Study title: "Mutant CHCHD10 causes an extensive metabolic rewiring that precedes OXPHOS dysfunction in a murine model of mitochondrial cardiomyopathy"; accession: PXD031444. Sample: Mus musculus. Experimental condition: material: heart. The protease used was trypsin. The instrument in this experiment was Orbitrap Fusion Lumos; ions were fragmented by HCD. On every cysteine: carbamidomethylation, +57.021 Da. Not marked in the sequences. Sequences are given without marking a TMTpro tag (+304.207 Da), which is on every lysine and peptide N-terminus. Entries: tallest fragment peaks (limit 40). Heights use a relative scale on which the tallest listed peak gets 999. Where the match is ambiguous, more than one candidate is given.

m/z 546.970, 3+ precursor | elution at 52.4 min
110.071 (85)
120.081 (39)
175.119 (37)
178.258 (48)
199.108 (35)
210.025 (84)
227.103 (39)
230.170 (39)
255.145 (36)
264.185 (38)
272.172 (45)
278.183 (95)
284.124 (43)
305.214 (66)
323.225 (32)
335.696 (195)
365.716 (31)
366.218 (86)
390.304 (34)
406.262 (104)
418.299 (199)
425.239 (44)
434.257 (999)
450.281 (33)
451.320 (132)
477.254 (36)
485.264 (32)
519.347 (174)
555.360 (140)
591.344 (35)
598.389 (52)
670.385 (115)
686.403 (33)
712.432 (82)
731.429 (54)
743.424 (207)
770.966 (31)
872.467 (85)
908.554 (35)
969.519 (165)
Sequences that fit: {"LHDPEGMGIIPR": "99%"}
Taxon: Mus musculus; Order not shown by the fragments: M7-I10
Fragment assignments: 743.424 y(7)+, 418.299 b(1)+, 335.696 b(3)++, 969.519 y(9)+, 555.360 b(2)+, 670.385 b(3)+, 278.183 b(2)++, 110.071 imm(H), 872.467 y(8)+, 305.214 whole tag, 272.172 y(2)+, 284.124 internal-PEG, 175.119 y(1)+, 477.254 b(6)++, 255.145 y(2)-NH3+, 390.304 a(1)+, 686.403 y(6)+, 485.264 y(9)++